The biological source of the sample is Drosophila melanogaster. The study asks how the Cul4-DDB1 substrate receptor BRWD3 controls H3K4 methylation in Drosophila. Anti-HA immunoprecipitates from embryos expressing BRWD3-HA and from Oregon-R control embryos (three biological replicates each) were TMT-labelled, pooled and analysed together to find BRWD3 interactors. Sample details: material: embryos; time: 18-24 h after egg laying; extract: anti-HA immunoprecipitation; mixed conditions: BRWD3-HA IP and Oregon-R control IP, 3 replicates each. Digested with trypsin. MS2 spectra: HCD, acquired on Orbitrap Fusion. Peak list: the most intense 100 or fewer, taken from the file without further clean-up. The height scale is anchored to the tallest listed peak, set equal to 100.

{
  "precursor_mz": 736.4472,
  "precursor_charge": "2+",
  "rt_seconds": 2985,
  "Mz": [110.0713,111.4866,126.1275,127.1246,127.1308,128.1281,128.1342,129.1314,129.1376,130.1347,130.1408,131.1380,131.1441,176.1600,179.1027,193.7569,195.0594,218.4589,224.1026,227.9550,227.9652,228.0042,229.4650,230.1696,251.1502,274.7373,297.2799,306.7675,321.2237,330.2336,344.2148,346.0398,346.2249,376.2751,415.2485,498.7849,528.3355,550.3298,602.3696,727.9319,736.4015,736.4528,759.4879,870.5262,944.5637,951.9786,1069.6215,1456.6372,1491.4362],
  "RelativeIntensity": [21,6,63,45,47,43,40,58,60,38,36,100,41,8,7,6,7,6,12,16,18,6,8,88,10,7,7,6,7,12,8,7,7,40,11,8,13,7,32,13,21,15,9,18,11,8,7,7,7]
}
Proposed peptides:
- (+229.16)-QGIITQPEK(+229.16), 0.90
Mods: a TMT 6/10/11-plex tag on the N-terminus and a TMT 6/10/11-plex tag on K9
Formula: C60[13C]8H116N14[15N]2O19
Calculated monoisotopic mass: 1470.8812 Da
Explained intensity: 76%
Cleavages seen: 4 of 8
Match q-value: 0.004
Measured neutral mass: 1470.880 Da
Peak assignments: 131.1380: tag reporter, 230.1696: tag ion, 126.1275: tag reporter, 129.1376: tag reporter, 129.1314: tag reporter, 127.1308: tag reporter, 127.1246: tag reporter, 128.1281: tag reporter, 131.1441: tag reporter, 376.2751: y1, 128.1342: tag reporter, 130.1347: tag reporter, 130.1408: tag reporter, 602.3696: y3, 870.5262: b6, 736.4528: precursor++, 727.9319: precursor-NH3++, 528.3355: b3, 330.2336: a1, 944.5637: y6, 415.2485: b2